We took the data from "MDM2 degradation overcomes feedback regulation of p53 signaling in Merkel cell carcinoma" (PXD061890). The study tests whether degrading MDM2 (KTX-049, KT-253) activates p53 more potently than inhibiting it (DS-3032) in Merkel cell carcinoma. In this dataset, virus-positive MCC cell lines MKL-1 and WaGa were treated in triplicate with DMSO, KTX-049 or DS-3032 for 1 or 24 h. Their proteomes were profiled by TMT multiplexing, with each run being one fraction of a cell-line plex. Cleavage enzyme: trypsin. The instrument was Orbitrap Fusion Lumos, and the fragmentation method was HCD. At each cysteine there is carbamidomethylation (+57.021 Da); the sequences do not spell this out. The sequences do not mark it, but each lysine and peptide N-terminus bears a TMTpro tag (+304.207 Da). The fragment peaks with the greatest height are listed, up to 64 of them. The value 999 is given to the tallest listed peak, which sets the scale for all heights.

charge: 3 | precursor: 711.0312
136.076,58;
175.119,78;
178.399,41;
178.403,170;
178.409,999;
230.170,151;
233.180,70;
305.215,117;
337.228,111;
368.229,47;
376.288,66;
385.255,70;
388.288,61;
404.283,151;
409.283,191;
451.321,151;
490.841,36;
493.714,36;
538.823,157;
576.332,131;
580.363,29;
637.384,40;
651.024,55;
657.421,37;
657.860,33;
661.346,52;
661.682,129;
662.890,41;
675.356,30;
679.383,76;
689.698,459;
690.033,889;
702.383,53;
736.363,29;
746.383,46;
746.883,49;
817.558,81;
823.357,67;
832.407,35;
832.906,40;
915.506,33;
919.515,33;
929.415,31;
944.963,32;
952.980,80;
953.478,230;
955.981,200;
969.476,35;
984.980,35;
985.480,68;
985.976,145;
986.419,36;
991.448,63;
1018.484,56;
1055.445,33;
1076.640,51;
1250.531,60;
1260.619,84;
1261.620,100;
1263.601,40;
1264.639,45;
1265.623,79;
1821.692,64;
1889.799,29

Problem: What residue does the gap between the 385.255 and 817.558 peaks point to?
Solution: Here the gap is 432.303, a match for lysine (K) with a TMTpro tag with its residue mass of 432.302.

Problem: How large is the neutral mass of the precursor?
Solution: With 1.00728 as the proton mass, (m/z − 1.00728) × 3 = 2130.072 Da.

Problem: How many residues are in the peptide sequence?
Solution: It has 14 residues.

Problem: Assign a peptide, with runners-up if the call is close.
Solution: VGDCM(+15.99)GDSGDKPLR
Confidence in the match: near certain, 99%
Alternative assignments: none

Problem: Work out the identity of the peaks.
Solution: y1 = 175.119, whole tag = 305.215, y3-NH3 = 368.229, a1 = 376.288, y3 = 385.255, b1 = 404.283, y4²⁺ = 409.283, y7²⁺ = 538.823, b3 = 576.332, precursor-CH4SO³⁺ = 689.698, precursor-CH4SO³⁺+i = 690.033, b4 = 736.363, y4 = 817.558, b7-CH4SO = 991.448, b7 = 1055.445, y7 = 1076.640, b10-CH4SO = 1250.531

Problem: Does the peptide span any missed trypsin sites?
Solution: Zero missed sites.

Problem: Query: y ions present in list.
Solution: y1, y3, y4 and y7.

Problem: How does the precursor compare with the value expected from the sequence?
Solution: Computed m/z 711.0304, giving +1.1 ppm error.